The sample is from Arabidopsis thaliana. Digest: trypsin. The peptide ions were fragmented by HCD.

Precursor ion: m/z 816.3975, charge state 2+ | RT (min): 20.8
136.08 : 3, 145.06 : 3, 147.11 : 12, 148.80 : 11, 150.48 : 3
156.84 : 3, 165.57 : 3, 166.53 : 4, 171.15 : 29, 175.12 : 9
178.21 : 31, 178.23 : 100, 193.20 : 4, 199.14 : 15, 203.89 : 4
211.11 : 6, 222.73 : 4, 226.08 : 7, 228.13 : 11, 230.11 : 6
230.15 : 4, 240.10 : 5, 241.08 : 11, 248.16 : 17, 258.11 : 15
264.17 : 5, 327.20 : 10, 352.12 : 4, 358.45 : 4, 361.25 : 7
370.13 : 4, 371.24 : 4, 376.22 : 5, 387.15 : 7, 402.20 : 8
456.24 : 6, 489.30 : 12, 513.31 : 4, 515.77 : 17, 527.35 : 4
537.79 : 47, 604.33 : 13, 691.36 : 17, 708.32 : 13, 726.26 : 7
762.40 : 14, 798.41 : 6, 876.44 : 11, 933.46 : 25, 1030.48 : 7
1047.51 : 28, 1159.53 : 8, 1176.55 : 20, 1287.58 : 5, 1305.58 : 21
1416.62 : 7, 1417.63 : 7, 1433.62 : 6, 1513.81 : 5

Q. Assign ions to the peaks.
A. y1 147.11; y2 248.16; y3 361.25; y4 489.30; y5 604.33; y6 691.36; y7 762.40; y8 876.44; y9 933.46; y10 1047.51; y11 1176.55; y12 1305.58; b2 199.14; b3 327.20; b4 456.24; y2-H2O 230.15; y10-NH3 1030.48; y11-NH3 1159.53; y12-H2O 1287.58; y13-NH3 1416.62; y13-H2O 2+ 708.32; a2 171.15; internal VQ 228.13; internal QE-CO 230.11; internal QE-H2O 240.10; internal QE 258.11; internal QEE 387.15; y13-NH3 isotope 1417.63

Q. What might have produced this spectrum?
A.
1) VVQEENGNASDQITK (confidence 0.99)

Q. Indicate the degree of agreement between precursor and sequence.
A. The theoretical m/z is 816.3972, which gives an error of +0.4 ppm.

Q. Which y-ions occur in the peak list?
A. y1, y2, y3, y4, y5, y6, y7, y8, y9, y10, y11 and y12.

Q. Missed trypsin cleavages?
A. No missed sites.